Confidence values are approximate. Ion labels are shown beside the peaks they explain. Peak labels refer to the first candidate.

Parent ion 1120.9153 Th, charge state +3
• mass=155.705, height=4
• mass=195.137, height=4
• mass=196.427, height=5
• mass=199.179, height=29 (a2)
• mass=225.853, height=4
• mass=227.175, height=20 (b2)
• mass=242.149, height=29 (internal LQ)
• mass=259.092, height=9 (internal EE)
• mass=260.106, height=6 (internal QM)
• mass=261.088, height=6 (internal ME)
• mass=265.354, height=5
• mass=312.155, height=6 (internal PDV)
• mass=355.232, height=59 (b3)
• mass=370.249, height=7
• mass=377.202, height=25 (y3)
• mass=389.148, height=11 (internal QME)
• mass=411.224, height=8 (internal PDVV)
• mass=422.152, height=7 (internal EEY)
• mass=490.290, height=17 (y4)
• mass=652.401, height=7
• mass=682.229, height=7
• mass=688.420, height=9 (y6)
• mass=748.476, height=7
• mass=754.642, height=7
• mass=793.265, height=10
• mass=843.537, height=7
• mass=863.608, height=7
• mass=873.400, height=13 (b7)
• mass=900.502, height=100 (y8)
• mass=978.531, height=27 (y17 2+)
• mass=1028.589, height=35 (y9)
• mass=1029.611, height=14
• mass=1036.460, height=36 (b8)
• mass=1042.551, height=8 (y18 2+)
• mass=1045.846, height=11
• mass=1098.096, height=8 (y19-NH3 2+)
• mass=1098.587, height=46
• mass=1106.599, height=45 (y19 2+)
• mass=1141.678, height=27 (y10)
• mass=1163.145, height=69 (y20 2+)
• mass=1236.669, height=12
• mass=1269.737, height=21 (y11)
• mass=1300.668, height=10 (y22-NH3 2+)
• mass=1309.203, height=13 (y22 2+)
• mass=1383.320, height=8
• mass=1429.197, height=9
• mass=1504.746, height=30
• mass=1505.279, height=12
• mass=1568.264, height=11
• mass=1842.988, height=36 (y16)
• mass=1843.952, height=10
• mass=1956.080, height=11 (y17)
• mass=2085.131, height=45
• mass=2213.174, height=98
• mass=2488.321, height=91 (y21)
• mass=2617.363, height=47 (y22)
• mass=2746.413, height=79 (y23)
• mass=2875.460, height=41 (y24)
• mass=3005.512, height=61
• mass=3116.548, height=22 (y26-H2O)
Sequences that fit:
#1 ILQMEEEYIQQLCEDIIQLKPDVVITEK 99%
Modified residues: none | Chemical formula: C149H246N34O49S2 | Precursor mass error: -0.1 ppm | Explained intensity: 69% | Backbone bonds with an ion: 18 of 27 | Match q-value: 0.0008 | From protein: T-complex protein 1 subunit gamma (CCT3, P49368) | Location: 267-294 | Taxon: Homo sapiens | Neutral mass: 3359.724 Da

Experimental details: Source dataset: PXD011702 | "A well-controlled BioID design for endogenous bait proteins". The sample was sourced from Homo sapiens. enzyme=trypsin. What were the spectra measured on? Q Exactive. Processing: isotope clusters collapsed and converted to charge 1; other peaks left as measured.